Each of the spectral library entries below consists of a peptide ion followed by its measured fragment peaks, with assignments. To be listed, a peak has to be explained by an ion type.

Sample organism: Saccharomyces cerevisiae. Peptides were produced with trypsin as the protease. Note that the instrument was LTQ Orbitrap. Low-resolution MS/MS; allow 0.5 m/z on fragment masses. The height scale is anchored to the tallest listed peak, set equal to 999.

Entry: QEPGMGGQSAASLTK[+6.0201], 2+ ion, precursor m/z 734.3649
395.15 | 21 "b4-NH3"; 525.48 | 29 "y5"; 605.87 | 999 "y13^2"; 725.38 | 858 "precursor-H2O^2"; 925.56 | 124 "y10"; 1210.59 | 195 "y13"
P(correct): 0.98

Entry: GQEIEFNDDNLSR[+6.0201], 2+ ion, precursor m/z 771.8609
315.19 | 97 "b3"; 381.36 | 104 "y3"; 428.16 | 133 "b4"; 493.90 | 69 "y8^2"; 495.25 | 139 "y4"; 557.32 | 140 "b5"; 610.42 | 178 "y5"; 670.33 | 66 "y11-H2O^2";
679.40 | 114 "y11^2"; 704.33 | 190 "b6"; 725.47 | 319 "y6"; 763.12 | 144 "precursor-H2O^2"; 801.40 | 99 "b7-NH3"; 839.48 | 565 "y7"; 969.47 | 76 "y8-NH3"; 986.53 | 999 "y8";
1048.53 | 72 "b9"; 1097.58 | 140 "y9-H2O"; 1115.53 | 940 "y9"; 1162.47 | 86 "b10"; 1228.47 | 407 "y10"; 1357.77 | 176 "y11"
P(correct): 0.99

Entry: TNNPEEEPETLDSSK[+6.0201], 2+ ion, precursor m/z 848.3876
668.36 | 159 "b6-NH3"; 683.79 | 212 "y12^2"; 685.27 | 350 "b6"; 686.40 | 126 "b6 isotope"; 740.76 | 624 "y13^2"; 796.43 | 117 "b7-H2O"; 797.35 | 250 "b7-NH3"; 882.59 | 999 "y8";
1011.39 | 458 "y9"; 1140.57 | 236 "y10"; 1366.64 | 711 "y12"; 1480.59 | 96 "y13"
P(correct): 0.99

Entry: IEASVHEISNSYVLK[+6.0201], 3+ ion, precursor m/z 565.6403
215.05 | 47 "a2"; 243.10 | 62 "b2"; 465.23 | 144 "y8^2"; 637.45 | 22 "b6"; 691.50 | 61 "y12^2"; 727.10 | 999 "y13^2"; 791.61 | 182 "y14^2"; 816.51 | 36 "y7";
817.59 | 12 "y7 isotope"; 929.59 | 90 "y8"
P(correct): 0.99